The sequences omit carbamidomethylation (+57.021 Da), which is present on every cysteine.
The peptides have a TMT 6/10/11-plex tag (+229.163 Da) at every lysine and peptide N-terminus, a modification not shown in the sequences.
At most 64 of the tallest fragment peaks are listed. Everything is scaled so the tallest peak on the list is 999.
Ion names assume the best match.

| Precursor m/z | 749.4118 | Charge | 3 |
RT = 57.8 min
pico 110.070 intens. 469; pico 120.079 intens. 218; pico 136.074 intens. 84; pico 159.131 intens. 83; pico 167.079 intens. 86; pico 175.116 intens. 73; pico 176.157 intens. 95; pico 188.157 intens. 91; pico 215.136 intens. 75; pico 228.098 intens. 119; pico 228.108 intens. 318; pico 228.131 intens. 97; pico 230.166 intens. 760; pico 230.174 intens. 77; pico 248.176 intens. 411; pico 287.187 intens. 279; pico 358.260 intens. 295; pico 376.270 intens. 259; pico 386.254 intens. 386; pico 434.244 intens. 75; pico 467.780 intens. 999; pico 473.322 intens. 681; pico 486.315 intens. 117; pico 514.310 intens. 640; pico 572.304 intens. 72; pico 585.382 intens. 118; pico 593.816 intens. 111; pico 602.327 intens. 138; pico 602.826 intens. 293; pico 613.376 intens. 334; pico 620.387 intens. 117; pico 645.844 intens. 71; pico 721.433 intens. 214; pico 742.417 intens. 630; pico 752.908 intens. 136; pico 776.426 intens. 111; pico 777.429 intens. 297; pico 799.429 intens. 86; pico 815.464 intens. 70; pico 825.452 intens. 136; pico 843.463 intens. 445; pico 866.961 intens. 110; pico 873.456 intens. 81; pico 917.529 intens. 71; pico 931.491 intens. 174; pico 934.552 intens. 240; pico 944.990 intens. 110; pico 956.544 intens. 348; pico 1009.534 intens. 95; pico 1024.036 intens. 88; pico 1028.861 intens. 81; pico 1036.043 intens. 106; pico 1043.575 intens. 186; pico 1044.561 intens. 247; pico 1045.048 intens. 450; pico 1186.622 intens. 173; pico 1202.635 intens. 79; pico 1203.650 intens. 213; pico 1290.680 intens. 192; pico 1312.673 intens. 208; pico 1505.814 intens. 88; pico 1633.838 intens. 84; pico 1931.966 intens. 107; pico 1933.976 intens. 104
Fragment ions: 376.270 y1 +K, 473.322 y2 +P, 620.387 y3 +F, 721.433 y4 +T, 934.552 y6 +GR, 467.780 y6²⁺, 1203.650 y9 +PGD, 602.327 y9²⁺, 1290.680 y10 +S, 645.844 y10²⁺, 752.908 y12²⁺ +TI, 1633.838 y13 +E, 866.961 y14²⁺ +V, 287.187 b1 +G, 386.254 b2 +V, 514.310 b3 +Q, 613.376 b4 +V, 742.417 b5 +E, 843.463 b6 +T, 956.544 b7 +I, 1043.575 b8 +S, 1312.673 b11 +PGD, 917.529 y6-NH3, 1186.622 y9-NH3, 593.816 y9-NH3²⁺, 825.452 b6-H2O, 358.260 a2, 486.315 a3, 585.382 a4, 815.464 a6, 215.136 internal-TI, 228.131 internal-VQ, 120.079 F immonium, 230.166 tag ion
Peptide matches:
1. GVQVETISPGDGRTFPK, almost certain, 99%
Modified residues: only the fixed ones
Theoretical neutral mass: 2245.2472 Da
Error: -15.0 ppm
Share of listed intensity explained: 66%
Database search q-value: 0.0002
Source protein: Peptidyl-prolyl cis-trans isomerase FKBP1A (Fkbp1a, P26883)
Species: Mus musculus

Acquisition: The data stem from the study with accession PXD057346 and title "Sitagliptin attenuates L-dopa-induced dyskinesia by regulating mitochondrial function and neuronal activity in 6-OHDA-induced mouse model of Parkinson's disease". The sample under study is from Mus musculus. Sample conditions: run type: fraction series; material: striatum; mixed conditions: vehicle + L-dopa and sitagliptin + L-dopa; fraction: fraction 03. Digestion enzyme: trypsin. These are HCD spectra acquired on Orbitrap Exploris 240.